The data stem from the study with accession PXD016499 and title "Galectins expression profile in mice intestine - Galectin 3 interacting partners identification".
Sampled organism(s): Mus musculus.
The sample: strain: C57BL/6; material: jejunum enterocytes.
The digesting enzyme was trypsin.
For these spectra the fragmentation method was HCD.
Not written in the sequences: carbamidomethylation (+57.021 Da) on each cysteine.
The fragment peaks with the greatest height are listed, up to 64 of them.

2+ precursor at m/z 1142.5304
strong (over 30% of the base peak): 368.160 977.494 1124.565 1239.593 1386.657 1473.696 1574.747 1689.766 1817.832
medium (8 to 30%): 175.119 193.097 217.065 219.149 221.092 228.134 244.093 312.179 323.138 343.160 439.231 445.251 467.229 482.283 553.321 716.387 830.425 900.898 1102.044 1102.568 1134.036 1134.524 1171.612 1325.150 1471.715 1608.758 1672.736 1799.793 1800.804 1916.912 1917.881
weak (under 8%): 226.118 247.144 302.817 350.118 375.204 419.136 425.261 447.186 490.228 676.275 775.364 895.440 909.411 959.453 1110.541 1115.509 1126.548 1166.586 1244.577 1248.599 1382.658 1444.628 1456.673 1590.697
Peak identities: y_1 +R (175.119), y_2 +H (312.179), y_3 +L (425.261), y_4 +G (482.283), y_5 +A (553.321), y_6 +Y (716.387), y_7 +N (830.425), y_8 +F (977.494), y_9 +F (1124.565), y_10 +D (1239.593), y_11 +F (1386.657), y_12 +S (1473.696), y_13 +T (1574.747), y_14 +D (1689.766), y_15 +Q (1817.832), y_15²⁺ (909.411), y_16 +V (1916.912), b_2 +GY (221.092), b_3 +F (368.160), b_4 +V (467.229), y_12-NH3 (1456.673), y_14-NH3 (1672.736), y_15-NH3 (1800.804), y_15-NH3²⁺ (900.898), a_2 (193.097), a_4 (439.231), int FV-CO (219.149), int VQ (228.134), int QD (244.093), int FV (247.144), int VQD (343.160), int FVQ (375.204), int FVQD (490.228)
Top hit: GYFVQDTSFDFFNYAGLHR [0.99]
Mods: none
Monoisotopic mass: 2283.0385 Da
Error: +3.4 ppm
Matched intensity: 73%
Stretches of unproven order: G1-Y2